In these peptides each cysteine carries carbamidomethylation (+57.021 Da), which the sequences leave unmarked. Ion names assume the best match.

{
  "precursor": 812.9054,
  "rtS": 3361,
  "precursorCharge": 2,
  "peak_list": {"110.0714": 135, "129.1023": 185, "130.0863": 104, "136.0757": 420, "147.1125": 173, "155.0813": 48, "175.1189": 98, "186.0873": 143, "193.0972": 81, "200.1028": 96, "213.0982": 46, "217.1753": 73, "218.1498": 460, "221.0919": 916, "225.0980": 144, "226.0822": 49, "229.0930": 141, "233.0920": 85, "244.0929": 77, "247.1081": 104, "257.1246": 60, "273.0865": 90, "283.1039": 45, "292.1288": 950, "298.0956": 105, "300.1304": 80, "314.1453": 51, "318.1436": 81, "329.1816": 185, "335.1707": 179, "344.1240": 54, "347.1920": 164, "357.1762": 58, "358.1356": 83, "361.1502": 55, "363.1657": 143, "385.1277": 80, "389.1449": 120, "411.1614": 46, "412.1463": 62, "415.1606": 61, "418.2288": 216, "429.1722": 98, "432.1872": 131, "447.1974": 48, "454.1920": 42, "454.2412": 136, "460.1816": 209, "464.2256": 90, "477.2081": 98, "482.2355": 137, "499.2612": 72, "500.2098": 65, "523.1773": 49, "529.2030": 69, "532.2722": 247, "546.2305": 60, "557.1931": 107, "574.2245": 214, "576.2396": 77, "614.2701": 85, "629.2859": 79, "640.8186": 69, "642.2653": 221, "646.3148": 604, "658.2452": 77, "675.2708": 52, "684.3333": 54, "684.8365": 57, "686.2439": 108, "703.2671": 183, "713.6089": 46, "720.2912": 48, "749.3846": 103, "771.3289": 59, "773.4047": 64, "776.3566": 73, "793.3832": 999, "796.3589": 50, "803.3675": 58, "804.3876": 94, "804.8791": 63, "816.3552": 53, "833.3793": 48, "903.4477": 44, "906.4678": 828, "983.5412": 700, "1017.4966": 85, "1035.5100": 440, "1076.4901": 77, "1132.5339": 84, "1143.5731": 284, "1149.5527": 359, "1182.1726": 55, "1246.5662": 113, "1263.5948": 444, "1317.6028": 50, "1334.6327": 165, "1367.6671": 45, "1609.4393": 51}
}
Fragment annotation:
175.1189	y1
773.4047	y6
983.5412	y8
1143.5731	y9
640.8186	y10^2
1367.6671	y11
684.3333	y11^2
482.2355	b5
642.2653	b6
1263.5948	y10-NH3
464.2256	b5-H2O
454.2412	a5
614.2701	a6
804.3876	prec-NH3^2
110.0714	imm. H
684.8365	y11^2+i
Rank 1: SGISHCPISNFHLR 90%
Mods: only the fixed ones
Calculated monoisotopic mass: 1623.7940 Da
Cleavages seen: 6 of 13
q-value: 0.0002
Measured neutral mass: 1623.796 Da

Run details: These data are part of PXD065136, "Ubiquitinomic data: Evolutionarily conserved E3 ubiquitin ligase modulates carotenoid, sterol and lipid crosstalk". This one is from Phaffia rhodozyma. Proteins were extracted from 12 h cultures in urea buffer, alkylated with iodoacetamide, digested with trypsin and desalted on C18. K-ε-GG peptides were enriched by antibody. Analysis used nanoLC C18 on a Q Exactive HF-X in positive mode, DDA top20 with HCD. Recorded for this sample: strain: CBS 6938; genotype: wild type; material: cells; time: 12 h culture; extract: K-ε-GG ubiquitin remnant peptide enrichment. The peptides come from proteins digested with trypsin. Fragmentation was carried out by HCD, with Q Exactive HF-X as the instrument.